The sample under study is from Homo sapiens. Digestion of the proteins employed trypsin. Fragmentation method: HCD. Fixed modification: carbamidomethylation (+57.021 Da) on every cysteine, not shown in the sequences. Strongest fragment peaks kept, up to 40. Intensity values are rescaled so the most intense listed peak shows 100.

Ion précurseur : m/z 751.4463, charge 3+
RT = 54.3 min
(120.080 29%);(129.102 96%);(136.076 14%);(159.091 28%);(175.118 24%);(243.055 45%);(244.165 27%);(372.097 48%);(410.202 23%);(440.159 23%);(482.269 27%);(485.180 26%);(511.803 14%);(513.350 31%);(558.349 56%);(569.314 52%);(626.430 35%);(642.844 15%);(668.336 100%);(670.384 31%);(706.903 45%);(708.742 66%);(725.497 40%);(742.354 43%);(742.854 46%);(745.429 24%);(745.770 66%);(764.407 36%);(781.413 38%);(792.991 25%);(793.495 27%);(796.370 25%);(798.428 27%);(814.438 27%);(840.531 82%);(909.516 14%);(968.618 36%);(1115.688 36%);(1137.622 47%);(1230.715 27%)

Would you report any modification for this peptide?
No.

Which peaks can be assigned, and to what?
y2 at 244.165, y4 at 513.350, y5 at 626.430, y6 at 725.497, y7 at 840.531, y8 at 968.618, y9 at 1115.688, y9++ at 558.349, y10 at 1230.715, y13++ at 792.991, b4 at 482.269, b6 at 668.336, b7 at 781.413, b8 at 909.516, b9++ at 511.803, b10 at 1137.622, b10++ at 569.314, b11++ at 642.844, b12++ at 706.903, b13++ at 764.407, y1-H2O at 129.102, b3-H2O++ at 175.118, precursor-H2O+++ at 745.429, precursor-NH3+++ at 745.770, imm(F) at 120.080, y13++ 13C at 793.495

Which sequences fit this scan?
PRIDADLKLDFKDVLLRPK
Posterior probability: 0.99

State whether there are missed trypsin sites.
It contains 3, located after R2, K8 and K12.